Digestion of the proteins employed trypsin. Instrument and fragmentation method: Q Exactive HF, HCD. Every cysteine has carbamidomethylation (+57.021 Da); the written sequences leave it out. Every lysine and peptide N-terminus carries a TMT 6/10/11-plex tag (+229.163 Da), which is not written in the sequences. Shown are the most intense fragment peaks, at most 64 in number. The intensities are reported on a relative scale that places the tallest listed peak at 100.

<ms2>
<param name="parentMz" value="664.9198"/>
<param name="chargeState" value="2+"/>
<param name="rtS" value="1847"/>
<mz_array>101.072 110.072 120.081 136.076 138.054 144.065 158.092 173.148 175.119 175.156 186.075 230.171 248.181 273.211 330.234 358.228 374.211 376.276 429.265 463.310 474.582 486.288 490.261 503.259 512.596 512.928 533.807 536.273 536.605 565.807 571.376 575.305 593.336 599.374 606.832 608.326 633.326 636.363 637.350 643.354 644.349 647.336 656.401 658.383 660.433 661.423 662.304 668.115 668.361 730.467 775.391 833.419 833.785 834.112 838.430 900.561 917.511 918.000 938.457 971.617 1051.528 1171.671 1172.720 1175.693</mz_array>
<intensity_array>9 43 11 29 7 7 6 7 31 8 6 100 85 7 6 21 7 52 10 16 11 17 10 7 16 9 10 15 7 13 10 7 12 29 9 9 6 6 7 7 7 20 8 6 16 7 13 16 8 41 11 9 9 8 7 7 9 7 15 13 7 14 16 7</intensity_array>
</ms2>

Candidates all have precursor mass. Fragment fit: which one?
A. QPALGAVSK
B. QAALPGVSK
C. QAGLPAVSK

Option C: QAGLPAVSK. In terms of matched b and y ions, the counts are 4 for A, 6 for B and 9 for C.

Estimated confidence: 98%
Fragment annotation: 101.072 is immonium Q, 230.171 is tag ion, 330.234 is a1, 358.228 is b1, 376.276 is y1, 429.265 is b2, 463.310 is y2, 486.288 is b3, 571.376 is a4, 599.374 is b4, 656.401 is precursor-NH3++, 730.467 is y5, 900.561 is y7, 971.617 is y8